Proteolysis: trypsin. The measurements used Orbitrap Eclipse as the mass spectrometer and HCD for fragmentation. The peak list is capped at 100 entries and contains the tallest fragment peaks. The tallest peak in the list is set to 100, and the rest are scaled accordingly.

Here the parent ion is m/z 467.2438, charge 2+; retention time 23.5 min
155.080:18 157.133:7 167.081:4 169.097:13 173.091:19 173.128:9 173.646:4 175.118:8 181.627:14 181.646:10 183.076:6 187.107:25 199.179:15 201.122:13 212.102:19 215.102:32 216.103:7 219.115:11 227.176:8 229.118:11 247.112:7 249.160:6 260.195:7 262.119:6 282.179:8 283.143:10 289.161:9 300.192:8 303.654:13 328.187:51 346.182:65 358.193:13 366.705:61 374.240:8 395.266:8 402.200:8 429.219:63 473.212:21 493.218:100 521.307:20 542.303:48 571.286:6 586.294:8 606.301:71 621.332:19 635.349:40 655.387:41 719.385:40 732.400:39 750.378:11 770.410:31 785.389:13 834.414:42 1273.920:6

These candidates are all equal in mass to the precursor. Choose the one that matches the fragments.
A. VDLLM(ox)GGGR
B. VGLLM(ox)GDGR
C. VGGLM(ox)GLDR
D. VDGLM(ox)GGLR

A, VDLLM(ox)GGGR. Count of matched b and y ions: 11 for A, 2 for B, 2 for C and 4 for D.

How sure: 99%
Assigned peaks: {"175.118": "y1", "187.107": "a2", "199.179": "internal-LL-CO", "201.122": "internal-DL-CO", "215.102": "b2", "227.176": "internal-LL", "229.118": "internal-DL", "247.112": "y5++", "289.161": "y3", "300.192": "a3", "303.654": "y6++", "328.187": "b3", "346.182": "y4", "429.219": "y5-CH4SO", "493.218": "y5", "542.303": "y6-CH4SO", "606.301": "y6", "655.387": "y7-CH4SO", "719.385": "y7", "770.410": "y8-CH4SO", "834.414": "y8"}